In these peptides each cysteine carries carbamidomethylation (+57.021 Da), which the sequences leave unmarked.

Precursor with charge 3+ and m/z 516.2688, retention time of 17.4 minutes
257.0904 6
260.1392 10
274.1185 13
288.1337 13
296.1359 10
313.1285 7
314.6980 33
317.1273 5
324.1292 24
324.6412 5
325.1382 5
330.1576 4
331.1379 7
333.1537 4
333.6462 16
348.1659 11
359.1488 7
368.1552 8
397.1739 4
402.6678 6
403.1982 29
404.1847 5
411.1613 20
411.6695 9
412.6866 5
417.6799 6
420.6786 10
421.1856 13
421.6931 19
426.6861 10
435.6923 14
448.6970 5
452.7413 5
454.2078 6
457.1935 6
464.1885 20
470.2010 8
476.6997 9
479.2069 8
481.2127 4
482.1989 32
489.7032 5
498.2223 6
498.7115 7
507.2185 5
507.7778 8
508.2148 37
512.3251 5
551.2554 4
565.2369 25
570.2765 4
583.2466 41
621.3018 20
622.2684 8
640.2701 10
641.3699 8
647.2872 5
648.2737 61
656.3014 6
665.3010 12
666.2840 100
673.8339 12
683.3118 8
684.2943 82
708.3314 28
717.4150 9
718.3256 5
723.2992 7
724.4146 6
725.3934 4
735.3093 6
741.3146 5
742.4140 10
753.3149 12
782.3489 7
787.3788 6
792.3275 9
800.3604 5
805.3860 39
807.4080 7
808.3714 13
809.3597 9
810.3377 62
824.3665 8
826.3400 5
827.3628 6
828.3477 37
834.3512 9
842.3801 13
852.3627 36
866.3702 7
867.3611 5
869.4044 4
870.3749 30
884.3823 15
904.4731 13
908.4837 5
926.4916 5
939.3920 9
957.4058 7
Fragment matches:
  421.1856 y3 +MDR
  508.2148 y4 +S
  621.3018 y5 +L
  708.3314 y6 +S
  805.3860 y7 +P
  403.1982 y7^2
  512.3251 b5
  641.3699 b6 +E
  742.4140 b7 +T
  926.4916 b9 +PS
  787.3788 y7-18
  725.3934 b7-17
  908.4837 b9-18
Peptide call: VKGNLETPSLSMDR (very strong)
PTMs: none | Bonds covered: 7 of 13

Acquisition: This sample is of Myxococcus xanthus origin. Sample details: material: cells; treatment: biotin 100 µM and cephalexin 35 µg/ml; time: 4 h; medium: 1% CTT liquid medium; extract: streptavidin enrichment of biotinylated proteins, on-bead tryptic digest. Proteins were cut into peptides with trypsin. MS/MS on Orbitrap Exploris 480, fragmentation by HCD.